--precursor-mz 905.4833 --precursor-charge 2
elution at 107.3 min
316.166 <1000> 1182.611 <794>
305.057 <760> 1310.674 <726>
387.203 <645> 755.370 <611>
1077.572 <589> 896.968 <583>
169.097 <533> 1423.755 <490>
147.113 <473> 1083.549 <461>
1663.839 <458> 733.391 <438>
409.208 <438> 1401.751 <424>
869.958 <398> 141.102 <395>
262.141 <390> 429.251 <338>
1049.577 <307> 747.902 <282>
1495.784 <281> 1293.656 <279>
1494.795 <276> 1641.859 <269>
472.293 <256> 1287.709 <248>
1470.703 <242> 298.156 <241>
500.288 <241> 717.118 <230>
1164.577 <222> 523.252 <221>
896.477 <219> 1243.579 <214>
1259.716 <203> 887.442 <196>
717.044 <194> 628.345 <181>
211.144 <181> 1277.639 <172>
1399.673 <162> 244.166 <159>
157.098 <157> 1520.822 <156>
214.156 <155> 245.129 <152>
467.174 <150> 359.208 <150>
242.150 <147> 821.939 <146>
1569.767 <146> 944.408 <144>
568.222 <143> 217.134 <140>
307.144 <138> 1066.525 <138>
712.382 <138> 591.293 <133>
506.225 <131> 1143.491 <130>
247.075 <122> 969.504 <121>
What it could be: no reliable match

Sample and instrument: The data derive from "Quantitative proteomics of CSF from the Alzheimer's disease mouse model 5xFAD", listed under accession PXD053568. Taxonomy: Mus musculus. 5 µL CSF digested with LysC/trypsin in ammonium bicarbonate with deoxycholate, reduced and alkylated, STAGE-tip C18 desalting; EASY-nLC 1000, 120 min gradient, Q Exactive HF, DDA and DIA; label-free quantification. Experimental condition: material: cerebrospinal fluid. The peptides come from proteins digested with trypsin. The spectra come from Q Exactive HF, and fragmentation was by HCD.